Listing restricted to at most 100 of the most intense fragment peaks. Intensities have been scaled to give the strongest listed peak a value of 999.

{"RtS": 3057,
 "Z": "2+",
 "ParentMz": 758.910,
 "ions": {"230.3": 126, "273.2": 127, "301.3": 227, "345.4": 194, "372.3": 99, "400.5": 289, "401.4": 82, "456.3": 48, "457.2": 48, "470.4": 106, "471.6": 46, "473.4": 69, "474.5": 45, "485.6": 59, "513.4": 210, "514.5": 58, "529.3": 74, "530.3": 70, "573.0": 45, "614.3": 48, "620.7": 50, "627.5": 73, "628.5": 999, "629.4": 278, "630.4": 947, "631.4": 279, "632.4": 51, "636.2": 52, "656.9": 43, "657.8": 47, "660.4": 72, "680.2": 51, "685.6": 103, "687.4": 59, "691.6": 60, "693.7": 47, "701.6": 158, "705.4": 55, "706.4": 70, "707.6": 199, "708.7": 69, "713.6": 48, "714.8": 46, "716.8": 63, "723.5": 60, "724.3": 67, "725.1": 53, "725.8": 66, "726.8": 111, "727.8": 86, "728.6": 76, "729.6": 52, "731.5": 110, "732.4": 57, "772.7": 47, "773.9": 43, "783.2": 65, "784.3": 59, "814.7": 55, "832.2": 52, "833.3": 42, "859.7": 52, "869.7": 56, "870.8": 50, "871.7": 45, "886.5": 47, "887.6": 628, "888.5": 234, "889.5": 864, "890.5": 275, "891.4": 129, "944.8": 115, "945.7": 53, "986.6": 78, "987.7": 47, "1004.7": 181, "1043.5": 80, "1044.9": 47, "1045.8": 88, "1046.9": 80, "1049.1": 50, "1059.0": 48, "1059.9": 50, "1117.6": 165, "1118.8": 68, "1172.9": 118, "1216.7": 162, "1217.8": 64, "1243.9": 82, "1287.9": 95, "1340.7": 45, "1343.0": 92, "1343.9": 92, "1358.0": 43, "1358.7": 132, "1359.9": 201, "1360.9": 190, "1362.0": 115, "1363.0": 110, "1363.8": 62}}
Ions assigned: 273.2 [a1], 301.3 [b1], 345.4 [y3], 372.3 [a2], 400.5 [b2], 401.4 [b2 M+1], 456.3 [y4-H2O], 513.4 [b3], 514.5 [b3 M+1], 628.5 [b4], 629.4 [b4 M+1], 630.4 [y6], 631.4 [y6 M+1], 685.6 [b5], 887.6 [b7], 888.5 [b7 M+1], 889.5 [y9], 890.5 [y9 M+1], 1043.5 [b9], 1117.6 [y11], 1216.7 [y12], 1217.8 [y12 M+1], 1243.9 [b11]
Plausible peptides:
- [+229.1629]-AVLDGSDGVEAVR (confidence 99%)
Modifications: a TMT 6/10/11-plex tag on the N-terminus
Formula: C61[13C]4H110N17[15N]O23
Matched intensity: 53%
Backbone bonds with an ion: 9 of 12
Neutral mass: 1515.805 Da

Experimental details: The biological material was derived from Pelagomonas calceolata. Sample conditions: strain: CCMP1756; material: cells; medium: Aquil synthetic seawater; mixed conditions: iron replete, deplete and resupply at high and low light, day and night, plus pooled reference; fraction: 10. Proteins were digested with trypsin. Tandem mass spectra were obtained on LTQ Orbitrap Velos by means of CID fragmentation. Expect fragment mass errors of up to 0.5 m/z.